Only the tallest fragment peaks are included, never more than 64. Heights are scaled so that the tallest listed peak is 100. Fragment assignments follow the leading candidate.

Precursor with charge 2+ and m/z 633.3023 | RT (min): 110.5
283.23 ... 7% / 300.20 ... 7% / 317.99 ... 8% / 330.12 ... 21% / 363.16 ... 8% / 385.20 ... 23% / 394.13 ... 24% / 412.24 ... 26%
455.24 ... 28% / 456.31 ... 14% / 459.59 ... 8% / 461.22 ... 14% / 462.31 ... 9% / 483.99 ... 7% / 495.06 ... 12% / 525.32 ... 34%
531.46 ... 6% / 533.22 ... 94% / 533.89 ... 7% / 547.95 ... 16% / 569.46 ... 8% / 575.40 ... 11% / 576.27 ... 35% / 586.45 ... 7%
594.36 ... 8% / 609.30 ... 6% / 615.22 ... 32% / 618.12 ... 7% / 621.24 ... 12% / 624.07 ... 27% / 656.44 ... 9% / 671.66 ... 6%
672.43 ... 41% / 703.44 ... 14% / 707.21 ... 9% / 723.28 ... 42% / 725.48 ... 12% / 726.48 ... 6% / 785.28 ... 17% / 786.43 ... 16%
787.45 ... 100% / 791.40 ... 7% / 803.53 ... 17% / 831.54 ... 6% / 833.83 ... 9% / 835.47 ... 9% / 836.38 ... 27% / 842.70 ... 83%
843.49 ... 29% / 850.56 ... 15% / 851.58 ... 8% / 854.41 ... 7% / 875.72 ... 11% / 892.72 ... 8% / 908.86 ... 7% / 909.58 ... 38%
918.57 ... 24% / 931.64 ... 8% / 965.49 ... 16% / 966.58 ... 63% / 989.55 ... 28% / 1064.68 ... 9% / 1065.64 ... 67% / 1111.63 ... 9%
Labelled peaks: 283.23 (y2 +QK[+8.0142]), 412.24 (y3 +E), 525.32 (y4 +I), 672.43 (y5 +F), 787.45 (y6 +D), 918.57 (y7 +M), 989.55 (y8 +A), 594.36 (b5), 854.41 (b7 +FI), 1111.63 (b9 +EQ), 330.12 (b3-H2O), 461.22 (b4-H2O), 576.27 (b5-H2O), 723.28 (b6-H2O), 836.38 (b7-H2O), 965.49 (b8-H2O)
Candidate peptides:
#1 EFAMDFIEQK[+8.0142] [99%]
Chemical formula: C51[13C]6H84N10[15N]2O18S; Monoisotopic mass: 1264.5889 Da; Precursor mass error: +0.9 ppm; Intensity explained: 34%; Bonds covered: 8 of 9; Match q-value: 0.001; Protein: isochorismate synthase (NWMN_0912, A0A0H3KFK7); Organism: Staphylococcus aureus; Residues the ladder does not order: E1-F2

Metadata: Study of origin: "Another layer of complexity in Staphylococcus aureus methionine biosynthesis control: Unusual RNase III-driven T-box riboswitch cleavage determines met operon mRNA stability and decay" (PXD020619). Organism of origin: Staphylococcus aureus subsp. aureus str. Newman. Digestion protease: trypsin. Precursor fragmentation: CID. Fragment m/z values are accurate only to about 0.5.